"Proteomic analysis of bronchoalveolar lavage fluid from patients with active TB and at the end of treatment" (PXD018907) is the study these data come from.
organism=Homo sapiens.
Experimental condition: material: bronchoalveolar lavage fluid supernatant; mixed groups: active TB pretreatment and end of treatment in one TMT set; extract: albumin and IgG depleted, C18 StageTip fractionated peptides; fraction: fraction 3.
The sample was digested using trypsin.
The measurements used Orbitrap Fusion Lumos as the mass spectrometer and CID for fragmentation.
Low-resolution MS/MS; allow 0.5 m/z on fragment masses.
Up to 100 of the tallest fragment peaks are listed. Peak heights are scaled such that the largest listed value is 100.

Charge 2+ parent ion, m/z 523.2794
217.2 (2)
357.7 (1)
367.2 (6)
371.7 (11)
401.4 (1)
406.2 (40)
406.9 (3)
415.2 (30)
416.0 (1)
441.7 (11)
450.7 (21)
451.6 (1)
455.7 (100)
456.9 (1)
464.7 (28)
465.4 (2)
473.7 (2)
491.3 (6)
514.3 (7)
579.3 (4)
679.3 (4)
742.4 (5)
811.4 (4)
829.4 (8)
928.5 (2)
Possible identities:
1. [TMT6plex]-HPDYSVV, confident, 99%
Molecular formula: C45[13C]4H73N10[15N]O14; Calculated monoisotopic mass: 1044.5443 Da; Error: -0.1 ppm; Share of listed intensity explained: 83%; Bonds covered: 5 of 6; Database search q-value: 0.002; From protein: Albumin (ALB, P02768); Position in protein: 362-368; Protein's organism: Homo sapiens
Assignments: y2 at 217.2, y6 at 679.3, b1 at 367.2, b3 at 579.3, b4 at 742.4, b4²⁺ at 371.7, b5 at 829.4, b5²⁺ at 415.2, b6 at 928.5, b6²⁺ at 464.7, b5-H2O at 811.4, b5-H2O²⁺ at 406.2, b6-H2O²⁺ at 455.7, parent-H2O²⁺ at 514.3